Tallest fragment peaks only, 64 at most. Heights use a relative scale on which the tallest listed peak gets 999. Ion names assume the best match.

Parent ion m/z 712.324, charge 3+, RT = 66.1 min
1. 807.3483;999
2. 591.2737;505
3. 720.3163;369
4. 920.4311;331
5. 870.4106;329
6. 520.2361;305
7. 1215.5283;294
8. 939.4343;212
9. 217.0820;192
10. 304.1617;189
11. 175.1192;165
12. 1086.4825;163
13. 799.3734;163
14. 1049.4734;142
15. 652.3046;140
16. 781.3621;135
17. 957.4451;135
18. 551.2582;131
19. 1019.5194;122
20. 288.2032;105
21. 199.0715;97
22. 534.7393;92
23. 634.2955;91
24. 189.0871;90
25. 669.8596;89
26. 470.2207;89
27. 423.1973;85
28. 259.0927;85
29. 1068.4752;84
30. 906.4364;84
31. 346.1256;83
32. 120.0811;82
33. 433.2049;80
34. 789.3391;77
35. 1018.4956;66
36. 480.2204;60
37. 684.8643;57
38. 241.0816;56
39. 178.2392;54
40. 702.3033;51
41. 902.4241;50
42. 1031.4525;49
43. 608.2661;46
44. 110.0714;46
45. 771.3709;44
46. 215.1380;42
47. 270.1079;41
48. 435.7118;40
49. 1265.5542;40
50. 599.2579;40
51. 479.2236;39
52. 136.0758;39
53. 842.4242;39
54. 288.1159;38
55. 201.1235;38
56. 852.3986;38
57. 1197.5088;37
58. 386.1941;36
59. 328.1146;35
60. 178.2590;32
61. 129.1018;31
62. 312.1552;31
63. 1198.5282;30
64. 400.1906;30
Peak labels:
| m/z | ion |
|---|---|
| 175.1192 | y1 |
| 304.1617 | y2 |
| 433.2049 | y3 |
| 520.2361 | y4 |
| 591.2737 | y5 |
| 720.3163 | y6 |
| 807.3483 | y7 |
| 920.4311 | y8 |
| 1049.4734 | y9 |
| 1265.5542 | y11 |
| 423.1973 | b4 |
| 480.2204 | b5 |
| 551.2582 | b6 |
| 652.3046 | b7 |
| 799.3734 | b8 |
| 400.1906 | b8^2 |
| 870.4106 | b9 |
| 435.7118 | b9^2 |
| 957.4451 | b10 |
| 479.2236 | b10^2 |
| 1086.4825 | b11 |
| 1215.5283 | b12 |
| 608.2661 | b12^2 |
| 702.3033 | y6-H2O |
| 789.3391 | y7-H2O |
| 902.4241 | y8-H2O |
| 634.2955 | b7-H2O |
| 781.3621 | b8-H2O |
| 852.3986 | b9-H2O |
| 939.4343 | b10-H2O |
| 470.2207 | b10-H2O^2 |
| 1068.4752 | b11-H2O |
| 534.7393 | b11-H2O^2 |
| 1197.5088 | b12-H2O |
| 599.2579 | b12-H2O^2 |
| 189.0871 | internal-SE-CO |
| 199.0715 | internal-SE-H2O |
| 201.1235 | internal-LS |
| 217.0820 | internal-SE |
| 241.0816 | internal-EE-H2O |
| 259.0927 | internal-EE |
| 328.1146 | internal-SEE-H2O |
| 346.1256 | internal-SEE |
| 110.0714 | immonium H |
| 120.0811 | immonium F |
Leading candidate: DGIHGATFASEELSEASEER
Est. probability: 99%
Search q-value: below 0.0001

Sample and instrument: In terms of species, the sample is from Moorella thermoacetica ATCC 39073. Recorded for this sample: strain: ATCC 39073. Proteins were proteolysed with trypsin. Spectra were recorded on Orbitrap Fusion Lumos using HCD fragmentation.